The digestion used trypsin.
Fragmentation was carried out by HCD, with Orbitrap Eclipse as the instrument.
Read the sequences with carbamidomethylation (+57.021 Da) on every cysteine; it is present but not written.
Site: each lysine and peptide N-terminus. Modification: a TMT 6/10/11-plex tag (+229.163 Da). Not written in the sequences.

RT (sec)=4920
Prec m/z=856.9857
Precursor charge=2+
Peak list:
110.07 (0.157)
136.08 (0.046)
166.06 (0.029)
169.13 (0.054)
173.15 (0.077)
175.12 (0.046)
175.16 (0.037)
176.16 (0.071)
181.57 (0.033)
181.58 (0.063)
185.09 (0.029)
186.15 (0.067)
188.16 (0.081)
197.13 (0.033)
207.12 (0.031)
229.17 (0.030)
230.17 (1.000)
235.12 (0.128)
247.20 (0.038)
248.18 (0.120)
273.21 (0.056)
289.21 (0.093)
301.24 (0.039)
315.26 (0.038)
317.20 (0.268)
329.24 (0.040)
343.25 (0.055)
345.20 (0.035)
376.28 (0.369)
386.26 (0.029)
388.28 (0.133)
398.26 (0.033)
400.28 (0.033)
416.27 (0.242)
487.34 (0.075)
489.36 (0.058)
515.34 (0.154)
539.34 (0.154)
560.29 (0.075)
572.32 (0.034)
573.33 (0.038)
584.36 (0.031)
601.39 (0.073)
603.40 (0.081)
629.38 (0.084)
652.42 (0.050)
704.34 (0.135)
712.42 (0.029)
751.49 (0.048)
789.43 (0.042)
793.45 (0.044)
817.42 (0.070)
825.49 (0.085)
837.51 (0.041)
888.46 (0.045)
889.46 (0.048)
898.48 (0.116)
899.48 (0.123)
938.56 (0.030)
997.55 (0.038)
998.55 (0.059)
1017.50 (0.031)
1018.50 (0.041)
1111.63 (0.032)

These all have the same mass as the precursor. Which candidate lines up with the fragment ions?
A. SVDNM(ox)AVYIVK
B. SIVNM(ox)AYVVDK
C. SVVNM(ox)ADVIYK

Option C.

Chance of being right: 0.99
Annotated peaks: Imm-Y (136.08) | tag ion (230.17) | a1 (289.21) | b1 (317.20) | y1 (376.28) | a2 (388.28) | b2-18 (398.26) | b2 (416.27) | a3 (487.34) | b3 (515.34) | y2 (539.34) | a4 (601.39) | b4 (629.38) | y3 (652.42) | b5-64 (712.42) | y4 (751.49) | b7-64 (898.48) | b7-64 iso1 (899.48) | b8-64 (997.55)
Likely co-fragmented peptide: SQDSGIAEM(ox)EELPVPHNIK (3+), giving y2 (489.36) | b3 (560.29) | y3 (603.40) | b5 (704.34) | b6 (817.42) | y5 (837.51) | b7 (888.46) | b8 (1017.50)